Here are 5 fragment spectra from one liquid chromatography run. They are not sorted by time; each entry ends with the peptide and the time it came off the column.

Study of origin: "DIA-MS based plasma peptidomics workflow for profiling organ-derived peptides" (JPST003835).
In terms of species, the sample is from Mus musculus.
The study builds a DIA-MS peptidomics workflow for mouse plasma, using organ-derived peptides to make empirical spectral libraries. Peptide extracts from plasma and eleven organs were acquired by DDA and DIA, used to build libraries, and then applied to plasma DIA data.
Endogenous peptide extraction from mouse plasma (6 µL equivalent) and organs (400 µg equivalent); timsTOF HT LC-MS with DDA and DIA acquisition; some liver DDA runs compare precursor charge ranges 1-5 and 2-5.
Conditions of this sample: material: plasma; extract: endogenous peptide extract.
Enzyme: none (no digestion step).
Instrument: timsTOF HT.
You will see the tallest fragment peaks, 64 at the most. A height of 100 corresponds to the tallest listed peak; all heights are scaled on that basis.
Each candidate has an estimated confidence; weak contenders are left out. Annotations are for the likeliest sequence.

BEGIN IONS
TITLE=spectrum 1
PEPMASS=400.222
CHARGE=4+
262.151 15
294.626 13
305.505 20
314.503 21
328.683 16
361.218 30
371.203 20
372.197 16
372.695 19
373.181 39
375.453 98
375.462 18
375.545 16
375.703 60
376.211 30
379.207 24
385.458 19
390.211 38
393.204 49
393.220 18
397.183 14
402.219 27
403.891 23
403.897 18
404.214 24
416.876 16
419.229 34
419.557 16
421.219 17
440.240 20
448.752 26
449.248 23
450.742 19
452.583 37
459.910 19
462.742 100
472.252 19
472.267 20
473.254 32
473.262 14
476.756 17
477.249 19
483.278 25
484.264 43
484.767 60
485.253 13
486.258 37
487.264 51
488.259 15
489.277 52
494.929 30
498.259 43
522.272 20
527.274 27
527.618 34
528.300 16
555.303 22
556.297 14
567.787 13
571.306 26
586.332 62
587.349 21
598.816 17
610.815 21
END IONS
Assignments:
361.218 → y3
489.277 → y4
586.332 → y5
571.306 → y10++
528.300 → b5
328.683 → b6++
393.204 → b7++
314.503 → b8+++
555.303 → b10++
472.252 → y4-NH3
527.274 → y9-NH3++
440.240 → b4-NH3
462.742 → b8-NH3++
498.259 → b9-NH3++
610.815 → b11-NH3++
372.197 → internal-QSR
Matches:
1. SRGRAQERAPQSRV | 99%
Elution time: 4.9 minutes

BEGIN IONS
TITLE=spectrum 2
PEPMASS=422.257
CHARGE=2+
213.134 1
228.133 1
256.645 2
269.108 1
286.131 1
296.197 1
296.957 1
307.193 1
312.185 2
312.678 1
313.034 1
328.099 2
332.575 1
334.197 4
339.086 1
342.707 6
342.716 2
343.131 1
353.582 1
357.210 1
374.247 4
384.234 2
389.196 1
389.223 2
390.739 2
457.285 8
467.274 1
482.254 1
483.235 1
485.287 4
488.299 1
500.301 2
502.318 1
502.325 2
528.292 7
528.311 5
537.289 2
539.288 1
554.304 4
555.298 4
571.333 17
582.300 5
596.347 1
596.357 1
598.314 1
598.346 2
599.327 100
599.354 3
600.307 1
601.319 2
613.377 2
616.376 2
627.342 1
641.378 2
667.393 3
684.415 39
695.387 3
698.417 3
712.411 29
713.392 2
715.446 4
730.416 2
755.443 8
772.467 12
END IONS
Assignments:
616.376 → y5
715.446 → y6
772.467 → y7
228.133 → b3
384.234 → b4
485.287 → b5
599.327 → b6
712.411 → b7
599.354 → y5-NH3
698.417 → y6-NH3
755.443 → y7-NH3
467.274 → b5-H2O
582.300 → b6-NH3
695.387 → b7-NH3
457.285 → a5
571.333 → a6
684.415 → a7
Matches:
1. AGVRTNLL | 99%
Elution time: 20.0 minutes

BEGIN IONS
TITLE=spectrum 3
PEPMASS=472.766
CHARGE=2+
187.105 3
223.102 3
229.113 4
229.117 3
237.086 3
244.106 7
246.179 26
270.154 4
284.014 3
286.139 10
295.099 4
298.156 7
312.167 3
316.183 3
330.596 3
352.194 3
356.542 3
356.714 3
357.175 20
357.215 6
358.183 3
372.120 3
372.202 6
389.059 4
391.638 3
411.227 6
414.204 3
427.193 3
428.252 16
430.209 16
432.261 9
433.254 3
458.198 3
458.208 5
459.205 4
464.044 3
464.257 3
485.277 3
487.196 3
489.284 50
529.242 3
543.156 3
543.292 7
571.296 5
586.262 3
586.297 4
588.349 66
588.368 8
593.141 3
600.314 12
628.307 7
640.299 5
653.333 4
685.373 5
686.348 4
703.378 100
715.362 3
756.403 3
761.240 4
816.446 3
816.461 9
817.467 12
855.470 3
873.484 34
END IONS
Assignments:
246.179 → y2
432.261 → y3
489.284 → y4
588.349 → y5
703.378 → y6
352.194 → y6++
816.461 → y7
873.484 → y8
357.175 → b4
685.373 → y6-H2O
686.348 → y6-NH3
855.470 → y8-H2O
464.257 → precursor-NH3++
229.117 → internal-LD
244.106 → internal-GW
286.139 → internal-GLD
372.202 → internal-GWK
Matches:
1. AGLDVGWKV | 99%
Elution time: 31.1 minutes

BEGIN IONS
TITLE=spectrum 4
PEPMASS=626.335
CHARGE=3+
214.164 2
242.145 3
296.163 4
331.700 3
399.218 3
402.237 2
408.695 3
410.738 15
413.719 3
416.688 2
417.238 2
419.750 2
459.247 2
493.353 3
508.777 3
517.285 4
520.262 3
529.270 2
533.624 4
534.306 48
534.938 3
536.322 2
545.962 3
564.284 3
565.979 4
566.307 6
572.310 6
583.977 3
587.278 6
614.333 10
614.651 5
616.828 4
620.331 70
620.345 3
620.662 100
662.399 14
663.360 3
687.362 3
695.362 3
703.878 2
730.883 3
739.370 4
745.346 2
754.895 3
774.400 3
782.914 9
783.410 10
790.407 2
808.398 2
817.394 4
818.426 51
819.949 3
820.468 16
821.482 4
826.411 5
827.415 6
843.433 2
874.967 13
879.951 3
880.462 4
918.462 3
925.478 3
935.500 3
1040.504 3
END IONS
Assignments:
534.306 → y4
662.399 → y5
331.700 → y5++
820.468 → y7
410.738 → y7++
935.500 → y8
703.878 → y12++
782.914 → y14++
818.426 → y15++
874.967 → y16++
242.145 → b2
843.433 → b8
529.270 → b10++
517.285 → y4-NH3
918.462 → y8-NH3
459.247 → y8-H2O++
508.777 → y9-H2O++
616.828 → y11-H2O++
695.362 → y12-NH3++
774.400 → y14-NH3++
296.163 → b3-NH3
739.370 → b7-NH3
826.411 → b8-NH3
925.478 → b9-NH3
1040.504 → b10-NH3
520.262 → b10-H2O++
790.407 → b15-NH3++
620.331 → precursor-H2O+++
620.662 → precursor-NH3+++
783.410 → y14++ isotope
827.415 → b8-NH3 isotope
Matches:
1. QLAGTRESVDSAKPRVY | 99%
Elution time: 12.6 minutes

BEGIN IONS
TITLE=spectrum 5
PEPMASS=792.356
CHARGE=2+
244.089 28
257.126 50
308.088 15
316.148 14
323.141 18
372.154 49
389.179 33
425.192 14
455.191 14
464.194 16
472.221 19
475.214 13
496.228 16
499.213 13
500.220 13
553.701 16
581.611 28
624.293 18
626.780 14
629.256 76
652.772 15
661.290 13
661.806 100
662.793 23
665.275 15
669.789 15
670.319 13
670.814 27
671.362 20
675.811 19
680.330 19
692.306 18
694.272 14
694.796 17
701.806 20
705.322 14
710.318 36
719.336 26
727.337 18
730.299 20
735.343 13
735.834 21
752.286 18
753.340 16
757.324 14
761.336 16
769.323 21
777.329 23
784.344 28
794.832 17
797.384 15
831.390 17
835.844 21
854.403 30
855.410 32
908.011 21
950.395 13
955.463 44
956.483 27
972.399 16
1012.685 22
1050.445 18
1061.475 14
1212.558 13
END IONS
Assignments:
797.384 → y8
854.403 → y9
955.463 → y10
1212.558 → y12
670.814 → y13++
735.343 → y14++
244.089 → b2
372.154 → b3
629.256 → b5
730.299 → b6
669.789 → b13++
719.336 → b14++
316.148 → y3-NH3
661.806 → y13-H2O++
769.323 → b7-H2O
710.318 → b14-H2O++
855.410 → y9 isotope
Matches:
1. NEQQETGGAHAQSVQ | 99%
Elution time: 5.9 minutes